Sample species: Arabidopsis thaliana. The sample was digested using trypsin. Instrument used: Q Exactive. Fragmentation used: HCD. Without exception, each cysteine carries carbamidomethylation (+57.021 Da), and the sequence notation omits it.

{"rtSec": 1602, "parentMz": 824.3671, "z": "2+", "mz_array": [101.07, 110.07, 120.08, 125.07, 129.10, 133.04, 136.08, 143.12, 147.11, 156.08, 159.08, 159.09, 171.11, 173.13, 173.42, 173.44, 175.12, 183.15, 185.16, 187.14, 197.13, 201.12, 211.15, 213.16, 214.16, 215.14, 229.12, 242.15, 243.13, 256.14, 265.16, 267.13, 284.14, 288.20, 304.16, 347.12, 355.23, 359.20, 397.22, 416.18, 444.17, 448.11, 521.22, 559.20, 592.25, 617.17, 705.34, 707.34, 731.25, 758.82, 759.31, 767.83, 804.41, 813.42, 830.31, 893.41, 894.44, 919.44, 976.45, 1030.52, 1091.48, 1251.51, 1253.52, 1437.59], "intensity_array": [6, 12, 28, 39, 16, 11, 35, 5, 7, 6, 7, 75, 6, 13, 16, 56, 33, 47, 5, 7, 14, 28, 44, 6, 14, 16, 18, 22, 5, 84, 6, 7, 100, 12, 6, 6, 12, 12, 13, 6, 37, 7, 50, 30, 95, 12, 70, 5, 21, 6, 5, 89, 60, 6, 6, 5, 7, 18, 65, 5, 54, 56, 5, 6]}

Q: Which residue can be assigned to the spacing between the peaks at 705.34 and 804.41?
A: The gap is 99.07, which matches valine (V), residue mass 99.07.

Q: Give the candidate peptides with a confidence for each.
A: IPWCDGDVIAGCER
Estimated confidence: high
Next best: none close

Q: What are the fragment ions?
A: 133.04: immonium C(cam), 159.09: immonium W, 175.12: y1, 183.15: a2, 185.16: int. VI-CO, 211.15: b2, 213.16: int. VI, 242.15: int. IAG, 256.14: int. PW-CO, 284.14: int. PW, 304.16: y2, 347.12: int. WC, 397.22: b3, 444.17: int. PWC, 448.11: int. CDGD, 521.22: y4, 559.20: int. PWCD, 592.25: y5, 705.34: y6, 731.25: int. PWCDGD, 758.82: y13-H2O(2+), 759.31: y13-NH3(2+), 767.83: y13(2+), 804.41: y7, 919.44: y8, 976.45: y9, 1091.48: y10, 1251.51: y11, 1437.59: y12

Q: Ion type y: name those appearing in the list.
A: y1, y2, y4, y5, y6, y7, y8, y9, y10, y11, y12 and y13.

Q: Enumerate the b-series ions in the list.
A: b2 and b3.